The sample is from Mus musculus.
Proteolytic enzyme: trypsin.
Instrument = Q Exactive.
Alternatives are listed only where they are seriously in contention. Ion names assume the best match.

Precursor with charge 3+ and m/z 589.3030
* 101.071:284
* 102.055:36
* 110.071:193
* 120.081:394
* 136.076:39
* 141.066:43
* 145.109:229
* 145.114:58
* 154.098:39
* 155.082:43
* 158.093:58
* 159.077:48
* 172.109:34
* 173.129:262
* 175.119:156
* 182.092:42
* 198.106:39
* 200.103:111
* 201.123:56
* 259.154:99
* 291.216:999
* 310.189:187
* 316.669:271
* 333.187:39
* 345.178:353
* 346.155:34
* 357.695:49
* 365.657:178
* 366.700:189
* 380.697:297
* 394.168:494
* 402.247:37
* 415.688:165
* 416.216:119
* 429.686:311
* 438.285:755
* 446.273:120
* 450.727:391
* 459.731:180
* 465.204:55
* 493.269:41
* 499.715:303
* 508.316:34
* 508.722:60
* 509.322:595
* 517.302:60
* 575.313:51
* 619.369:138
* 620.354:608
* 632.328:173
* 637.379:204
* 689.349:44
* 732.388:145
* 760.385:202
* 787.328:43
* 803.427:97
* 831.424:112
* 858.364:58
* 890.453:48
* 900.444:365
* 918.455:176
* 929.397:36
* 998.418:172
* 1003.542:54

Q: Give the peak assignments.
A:
mz,ion
291.216,y1
438.285,y2
509.322,y3
637.379,y4
365.657,b4++
787.328,b5
394.168,b5++
858.364,b6
429.686,b6++
929.397,b7
465.204,b7++
508.722,b8++
619.369,y4-H2O
620.354,y4-NH3
517.302,b3-H3PO4
259.154,b3-H3PO4++
632.328,b4-H3PO4
316.669,b4-H3PO4++
689.349,b5-H3PO4
345.178,b5-H3PO4++
760.385,b6-H3PO4
380.697,b6-H3PO4++
831.424,b7-H3PO4
416.216,b7-H3PO4++
918.455,b8-H3PO4
998.418,b8-H2O
459.731,b8-H3PO4++
499.715,b8-H2O++
141.066,internal-AS-H2O
159.077,internal-AS
172.109,internal-QA-CO
173.129,internal-SI-CO
200.103,internal-QA
201.123,internal-SI
101.071,immonium Q
120.081,immonium F
145.109,intact tag

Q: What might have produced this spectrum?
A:
  [iTRAQ4plex]-RFS[Phospho]DGAASIQAFK[iTRAQ4plex] 99%

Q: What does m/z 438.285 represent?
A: The peak at m/z 438.285 belongs to y2, i.e. the last 2 residues (FK), charge 1+.